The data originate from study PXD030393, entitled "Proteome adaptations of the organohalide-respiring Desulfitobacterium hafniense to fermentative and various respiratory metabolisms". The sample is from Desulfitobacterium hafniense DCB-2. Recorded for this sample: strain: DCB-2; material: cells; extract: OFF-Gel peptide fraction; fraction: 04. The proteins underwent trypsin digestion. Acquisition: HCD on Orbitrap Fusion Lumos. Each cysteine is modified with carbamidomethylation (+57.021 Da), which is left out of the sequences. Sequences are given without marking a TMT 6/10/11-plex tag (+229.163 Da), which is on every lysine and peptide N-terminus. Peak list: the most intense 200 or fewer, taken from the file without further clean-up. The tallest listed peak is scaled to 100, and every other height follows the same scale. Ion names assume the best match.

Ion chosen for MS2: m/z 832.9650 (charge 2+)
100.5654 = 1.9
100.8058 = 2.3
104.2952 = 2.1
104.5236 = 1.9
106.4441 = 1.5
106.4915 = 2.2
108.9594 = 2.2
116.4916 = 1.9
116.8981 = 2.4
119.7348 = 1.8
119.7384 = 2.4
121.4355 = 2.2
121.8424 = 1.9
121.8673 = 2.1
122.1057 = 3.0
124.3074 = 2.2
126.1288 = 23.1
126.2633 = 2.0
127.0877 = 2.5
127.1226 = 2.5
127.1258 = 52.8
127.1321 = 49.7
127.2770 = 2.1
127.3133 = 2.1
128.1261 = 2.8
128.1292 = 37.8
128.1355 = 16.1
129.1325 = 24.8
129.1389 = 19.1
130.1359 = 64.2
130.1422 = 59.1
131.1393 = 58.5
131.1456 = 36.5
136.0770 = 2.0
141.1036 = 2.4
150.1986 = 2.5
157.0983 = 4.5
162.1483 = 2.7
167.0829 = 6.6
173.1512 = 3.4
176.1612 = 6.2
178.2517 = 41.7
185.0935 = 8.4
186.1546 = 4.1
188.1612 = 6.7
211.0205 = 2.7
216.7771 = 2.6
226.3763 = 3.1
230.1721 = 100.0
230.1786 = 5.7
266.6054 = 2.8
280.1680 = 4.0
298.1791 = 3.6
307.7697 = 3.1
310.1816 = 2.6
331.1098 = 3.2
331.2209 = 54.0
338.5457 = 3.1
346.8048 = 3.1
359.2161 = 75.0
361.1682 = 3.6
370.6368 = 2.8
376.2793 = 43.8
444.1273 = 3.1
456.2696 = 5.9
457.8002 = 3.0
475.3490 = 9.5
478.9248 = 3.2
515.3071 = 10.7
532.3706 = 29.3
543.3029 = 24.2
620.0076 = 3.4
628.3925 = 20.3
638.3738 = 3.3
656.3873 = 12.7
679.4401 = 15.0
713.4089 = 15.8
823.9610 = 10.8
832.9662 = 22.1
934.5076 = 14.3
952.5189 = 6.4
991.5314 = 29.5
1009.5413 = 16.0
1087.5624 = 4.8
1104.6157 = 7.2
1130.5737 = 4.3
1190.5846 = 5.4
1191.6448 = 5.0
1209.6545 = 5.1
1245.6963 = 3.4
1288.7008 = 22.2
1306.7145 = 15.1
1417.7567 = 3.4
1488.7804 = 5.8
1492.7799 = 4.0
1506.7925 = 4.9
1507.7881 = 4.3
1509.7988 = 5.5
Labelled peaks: [(376.2793, "y1"), (475.3490, "y2"), (532.3706, "y3"), (679.4401, "y4"), (952.5189, "y6"), (1009.5413, "y7"), (1209.6545, "y9"), (1306.7145, "y10"), (359.2161, "b1"), (456.2696, "b2"), (543.3029, "b3"), (656.3873, "b4"), (713.4089, "b5"), (1190.5846, "b9"), (1191.6448, "y9-H2O"), (1288.7008, "y10-H2O"), (638.3738, "b4-H2O"), (331.2209, "a1"), (515.3071, "a3"), (628.3925, "a4"), (823.9610, "prec-H2O²⁺"), (832.9662, "prec²⁺"), (157.0983, "internal GV"), (167.0829, "internal PS-H2O"), (185.0935, "internal PS"), (280.1680, "internal PSL-H2O"), (298.1791, "internal PSL"), (331.1098, "internal GP(+15.99)C"), (230.1721, "cleaved tag"), (126.1288, "reporter ion"), (127.1226, "reporter ion"), (127.1258, "reporter ion"), (127.1321, "reporter ion"), (128.1261, "reporter ion"), (128.1292, "reporter ion"), (128.1355, "reporter ion"), (129.1325, "reporter ion"), (129.1389, "reporter ion"), (130.1359, "reporter ion"), (130.1422, "reporter ion"), (131.1393, "reporter ion"), (131.1456, "reporter ion")]
Top hit: EPSLGP(+15.99)CFGVK (prob. 90%)
Modifications: oxidation on P6; Elemental formula: C69[13C]8H123N15[15N]2O21S; Calculated mass: 1663.9009 Da; Error: +8.7 ppm; Matched intensity: 80%; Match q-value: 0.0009; Source protein: Formate--tetrahydrofolate ligase 1 (fhs1, Q251P8); Organism: Desulfitobacterium hafniense